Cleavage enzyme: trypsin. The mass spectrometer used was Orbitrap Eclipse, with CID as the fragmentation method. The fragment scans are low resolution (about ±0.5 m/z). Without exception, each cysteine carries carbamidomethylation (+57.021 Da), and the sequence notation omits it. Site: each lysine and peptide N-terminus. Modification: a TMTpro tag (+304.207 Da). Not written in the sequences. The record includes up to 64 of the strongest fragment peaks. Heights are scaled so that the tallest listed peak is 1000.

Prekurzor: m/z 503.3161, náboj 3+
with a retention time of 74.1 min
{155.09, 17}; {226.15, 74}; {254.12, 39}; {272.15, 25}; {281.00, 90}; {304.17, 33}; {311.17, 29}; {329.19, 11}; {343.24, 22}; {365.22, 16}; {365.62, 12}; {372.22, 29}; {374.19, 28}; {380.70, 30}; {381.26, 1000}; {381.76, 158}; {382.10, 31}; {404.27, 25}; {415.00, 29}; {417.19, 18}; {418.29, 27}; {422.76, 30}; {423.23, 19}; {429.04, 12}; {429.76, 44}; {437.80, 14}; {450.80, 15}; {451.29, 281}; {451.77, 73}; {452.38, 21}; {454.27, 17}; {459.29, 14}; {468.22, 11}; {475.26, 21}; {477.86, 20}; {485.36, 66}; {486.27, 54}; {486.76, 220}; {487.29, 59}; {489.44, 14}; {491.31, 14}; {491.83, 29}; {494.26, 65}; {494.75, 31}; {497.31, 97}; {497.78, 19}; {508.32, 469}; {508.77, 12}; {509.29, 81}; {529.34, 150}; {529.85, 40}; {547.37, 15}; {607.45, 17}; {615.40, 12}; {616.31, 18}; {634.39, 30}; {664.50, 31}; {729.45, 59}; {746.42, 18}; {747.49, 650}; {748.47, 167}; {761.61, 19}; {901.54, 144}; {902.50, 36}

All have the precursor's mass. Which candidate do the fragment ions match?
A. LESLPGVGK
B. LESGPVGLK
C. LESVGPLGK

The answer is A.

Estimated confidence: 99%
Explained peaks: y1++ (226.15); y5++ (381.26); b1 (418.29); b5++ (422.76); y1 (451.29); b7-H2O++ (491.83); precursor-H2O+++ (497.31); y2 (508.32); b8++ or b2-H2O (529.34); b3 (634.39); y4 (664.50); b4-H2O (729.45); b4 (747.49); b4 isotope (748.47); b6 (901.54); b6 isotope (902.50)